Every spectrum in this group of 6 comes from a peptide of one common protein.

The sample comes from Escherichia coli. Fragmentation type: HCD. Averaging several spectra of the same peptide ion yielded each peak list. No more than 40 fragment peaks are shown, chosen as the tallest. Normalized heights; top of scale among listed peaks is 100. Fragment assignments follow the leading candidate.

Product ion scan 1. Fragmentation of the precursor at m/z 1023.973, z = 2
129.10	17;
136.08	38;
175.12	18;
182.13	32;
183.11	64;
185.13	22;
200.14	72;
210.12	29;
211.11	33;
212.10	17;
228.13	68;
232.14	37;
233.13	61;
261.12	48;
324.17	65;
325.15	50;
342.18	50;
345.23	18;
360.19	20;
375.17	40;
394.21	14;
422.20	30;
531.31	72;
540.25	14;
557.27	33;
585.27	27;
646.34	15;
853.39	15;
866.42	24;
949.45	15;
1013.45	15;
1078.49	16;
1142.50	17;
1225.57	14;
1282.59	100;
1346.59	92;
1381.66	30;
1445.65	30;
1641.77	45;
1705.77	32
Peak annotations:
* 175.12 = y1 +R
* 232.14 = y2 +G
* 345.23 = y3 +L
* 531.31 = y4 +W
* 646.34 = y5 +D
* 866.42 = y7 +GY
* 1013.45 = y8 +M[Oxidation]
* 1142.50 = y9 +E
* 1346.59 = y11 +GF
* 1445.65 = y12 +V
* 1705.77 = y14 +PY
* 853.39 = y14^2
* 228.13 = b2 +QV
* 342.18 = b3 +N
* 949.45 = y8-CH4SO
* 1078.49 = y9-CH4SO
* 1225.57 = y10-CH4SO
* 1282.59 = y11-CH4SO
* 1381.66 = y12-CH4SO
* 1641.77 = y14-CH4SO
* 210.12 = b2-H2O
* 211.11 = b2-NH3
* 324.17 = b3-H2O
* 325.15 = b3-NH3
* 422.20 = b4-NH3
* 585.27 = b5-NH3
* 200.14 = a2
* 212.10 = int NP
* 233.13 = int PY-CO
* 261.12 = int PY
* 360.19 = int PYV
* 375.17 = int NPY
* 136.08 = imm(Y)
Candidates, best first:
1. QVNPYVGFEM[Oxidation]GYDWLGR (99%)

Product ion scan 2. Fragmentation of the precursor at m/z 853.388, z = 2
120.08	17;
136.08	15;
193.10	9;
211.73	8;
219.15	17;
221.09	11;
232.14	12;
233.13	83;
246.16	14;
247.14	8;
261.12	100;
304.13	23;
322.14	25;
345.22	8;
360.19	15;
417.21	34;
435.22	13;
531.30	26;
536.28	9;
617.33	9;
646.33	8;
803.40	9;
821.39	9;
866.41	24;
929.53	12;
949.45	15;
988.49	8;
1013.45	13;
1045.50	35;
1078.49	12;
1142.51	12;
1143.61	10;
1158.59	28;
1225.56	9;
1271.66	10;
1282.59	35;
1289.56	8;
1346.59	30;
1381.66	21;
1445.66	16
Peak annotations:
* 232.14 = y2 +GR
* 345.22 = y3 +L
* 531.30 = y4 +W
* 646.33 = y5 +D
* 866.41 = y7 +GY
* 1013.45 = y8 +M[Oxidation]
* 1142.51 = y9 +E
* 1289.56 = y10 +F
* 1346.59 = y11 +G
* 1445.66 = y12 +V
* 261.12 = b2 +PY
* 360.19 = b3 +V
* 417.21 = b4 +G
* 949.45 = y8-CH4SO
* 1078.49 = y9-CH4SO
* 1225.56 = y10-CH4SO
* 1282.59 = y11-CH4SO
* 1381.66 = y12-CH4SO
* 233.13 = a2
* 821.39 = parent-CH4SO^2
* 193.10 = int GY-CO
* 221.09 = int GY
* 120.08 = imm(F)
* 136.08 = imm(Y)
Candidates, best first:
1. PYVGFEM[Oxidation]GYDWLGR (99%)

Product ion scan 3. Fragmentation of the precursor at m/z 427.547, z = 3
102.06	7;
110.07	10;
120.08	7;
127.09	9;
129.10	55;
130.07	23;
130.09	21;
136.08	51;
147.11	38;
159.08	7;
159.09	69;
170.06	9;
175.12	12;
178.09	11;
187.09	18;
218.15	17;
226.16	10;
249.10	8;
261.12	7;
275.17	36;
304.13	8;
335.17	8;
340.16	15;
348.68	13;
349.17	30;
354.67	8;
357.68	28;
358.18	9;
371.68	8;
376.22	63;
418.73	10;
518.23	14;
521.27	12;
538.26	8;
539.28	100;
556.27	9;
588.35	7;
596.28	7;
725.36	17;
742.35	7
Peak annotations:
* 147.11 = y1 +K
* 218.15 = y2 +A
* 275.17 = y3 +G
* 376.22 = y4 +T
* 539.28 = y5 +Y
* 725.36 = y6 +W
* 226.16 = b2 +PK
* 556.27 = b5 +DNT
* 742.35 = b6 +W
* 371.68 = b6^2
* 129.10 = y1-H2O
* 130.09 = y1-NH3
* 521.27 = y5-H2O
* 354.67 = y6-NH3^2
* 538.26 = b5-H2O
* 159.08 = int TG
* 136.08 = imm(Y)
* 159.09 = imm(W)
Candidates, best first:
1. PKDNTWYTGAK (99%)

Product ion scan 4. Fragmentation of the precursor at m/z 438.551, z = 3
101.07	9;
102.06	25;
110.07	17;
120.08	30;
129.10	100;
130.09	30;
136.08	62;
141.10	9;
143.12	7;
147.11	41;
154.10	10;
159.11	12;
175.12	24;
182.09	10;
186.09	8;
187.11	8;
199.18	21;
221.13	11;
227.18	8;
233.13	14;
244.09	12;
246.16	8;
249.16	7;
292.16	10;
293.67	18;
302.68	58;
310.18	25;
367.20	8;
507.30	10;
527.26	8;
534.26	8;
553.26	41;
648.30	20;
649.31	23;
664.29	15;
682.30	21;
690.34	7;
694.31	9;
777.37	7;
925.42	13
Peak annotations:
* 147.11 = y1 +K
* 310.18 = y2 +Y
* 553.26 = y5 +N[Deamidated]GA
* 682.30 = y6 +E
* 925.42 = y9 +GSV
* 527.26 = y10^2 +K
* 129.10 = y1-H2O
* 130.09 = y1-NH3
* 292.16 = y2-H2O
* 664.29 = y6-H2O
* 233.13 = a2
* 244.09 = int N[Deamidated]GA
* 102.06 = imm(E)
* 136.08 = imm(Y)
Candidates, best first:
1. PYKGSVEN[Deamidated]GAYK (99%)

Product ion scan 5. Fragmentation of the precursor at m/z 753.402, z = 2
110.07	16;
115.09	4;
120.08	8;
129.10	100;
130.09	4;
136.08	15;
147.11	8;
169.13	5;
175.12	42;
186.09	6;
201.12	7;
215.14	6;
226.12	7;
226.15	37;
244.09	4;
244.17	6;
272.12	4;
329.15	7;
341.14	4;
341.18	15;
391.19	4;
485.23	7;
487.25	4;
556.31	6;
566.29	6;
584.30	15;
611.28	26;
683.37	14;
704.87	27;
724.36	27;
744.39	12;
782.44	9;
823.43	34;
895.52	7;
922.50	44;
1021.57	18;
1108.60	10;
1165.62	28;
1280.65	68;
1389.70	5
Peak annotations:
* 175.12 = y1 +R
* 391.19 = y3 +TD
* 611.28 = y5 +GY
* 724.36 = y6 +L
* 823.43 = y7 +V
* 922.50 = y8 +V
* 1021.57 = y9 +V
* 1108.60 = y10 +S
* 1165.62 = y11 +G
* 1280.65 = y12 +D
* 704.87 = y13^2 +K
* 226.15 = b2 +PK
* 341.18 = b3 +D
* 485.23 = b5 +GS
* 584.30 = b6 +V
* 683.37 = b7 +V
* 782.44 = b8 +V
* 895.52 = b9 +L
* 566.29 = b6-H2O
* 556.31 = a6
* 744.39 = parent-H2O^2
* 136.08 = imm(Y)
Candidates, best first:
1. PKDGSVVVLGYTDR (99%)

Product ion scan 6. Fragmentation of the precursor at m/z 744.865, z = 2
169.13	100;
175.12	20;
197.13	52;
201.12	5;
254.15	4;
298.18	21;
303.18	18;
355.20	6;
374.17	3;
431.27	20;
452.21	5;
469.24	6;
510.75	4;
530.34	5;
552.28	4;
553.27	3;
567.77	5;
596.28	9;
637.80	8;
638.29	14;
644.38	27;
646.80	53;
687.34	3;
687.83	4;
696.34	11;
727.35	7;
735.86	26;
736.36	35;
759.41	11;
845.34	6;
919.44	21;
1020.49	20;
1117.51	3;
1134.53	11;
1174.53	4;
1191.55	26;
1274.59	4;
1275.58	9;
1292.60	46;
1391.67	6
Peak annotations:
* 175.12 = y1 +R
* 303.18 = y2 +Q
* 431.27 = y3 +K
* 530.34 = y4 +V
* 644.38 = y5 +N
* 759.41 = y6 +D
* 919.44 = y7 +C[Carbamidomethyl]
* 1020.49 = y8 +T
* 510.75 = y8^2
* 1134.53 = y9 +N
* 567.77 = y9^2
* 1191.55 = y10 +G
* 596.28 = y10^2
* 1292.60 = y11 +T
* 646.80 = y11^2
* 1391.67 = y12 +V
* 696.34 = y12^2
* 197.13 = b2 +PV
* 298.18 = b3 +T
* 355.20 = b4 +G
* 469.24 = b5 +N
* 845.34 = b8 +TC[Carbamidomethyl]D
* 1117.51 = y9-NH3
* 1174.53 = y10-NH3
* 1274.59 = y11-H2O
* 1275.58 = y11-NH3
* 637.80 = y11-H2O^2
* 638.29 = y11-NH3^2
* 687.34 = y12-H2O^2
* 687.83 = y12-NH3^2
* 452.21 = b5-NH3
* 552.28 = b6-H2O
* 553.27 = b6-NH3
* 169.13 = a2
* 735.86 = parent-H2O^2
* 736.36 = parent-NH3^2
* 201.12 = int VT
* 374.17 = int TGNT
Candidates, best first:
1. PVTGNTC[Carbamidomethyl]DNVKQR (99%)

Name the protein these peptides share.
Outer membrane protein A (ompA, P0A910).

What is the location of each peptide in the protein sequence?
PKDNTWYTGAK (23-33), QVNPYVGFEMGYDWLGR (65-81), PYVGFEMGYDWLGR (68-81), PYKGSVENGAYK (83-94), PKDGSVVVLGYTDR (250-263), PVTGNTCDNVKQR (305-317).

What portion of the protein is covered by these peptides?
67 out of 346 residues (19%).